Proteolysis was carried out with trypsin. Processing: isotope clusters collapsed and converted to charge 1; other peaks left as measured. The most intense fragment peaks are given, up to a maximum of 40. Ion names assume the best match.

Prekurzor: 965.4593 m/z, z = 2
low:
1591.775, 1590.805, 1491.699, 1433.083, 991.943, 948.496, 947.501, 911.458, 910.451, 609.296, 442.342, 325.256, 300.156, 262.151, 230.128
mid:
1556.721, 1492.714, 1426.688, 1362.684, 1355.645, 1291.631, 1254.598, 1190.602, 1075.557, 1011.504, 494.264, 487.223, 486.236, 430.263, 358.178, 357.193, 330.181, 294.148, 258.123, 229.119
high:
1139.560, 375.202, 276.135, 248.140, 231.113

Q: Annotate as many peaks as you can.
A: b_2 276.14, a_2 248.14, y_11 1139.56, b_3 375.20, b_3-17 358.18, y_4 494.26, y_14 1426.69, y_11-64 1075.56, y_13 1355.65, y_13-64 1291.63, y_2 294.15, internal VE 229.12, b_2-18 258.12, b_4-17 487.22, y_12 1254.60, b_4-18 486.24, y_9 1011.50, b_3-18 357.19, y_14-64 1362.68, y_4-64 430.26, y_9-64 13C 948.50, y_9-64 947.50, y_8 910.45, y_5 609.30, internal VEA 300.16

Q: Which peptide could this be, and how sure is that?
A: QFVEATDGATSTLDSIM[+15.9949]K
Conf.: almost certain

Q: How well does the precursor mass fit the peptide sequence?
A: Calculation gives m/z 965.4591, hence an error of +0.2 ppm.

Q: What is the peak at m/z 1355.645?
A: At m/z 1355.645 the ion is y_13, which denotes the last 13 residues (TDGATSTLDSIMK), charge 1+.

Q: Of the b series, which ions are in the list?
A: b2 and b3.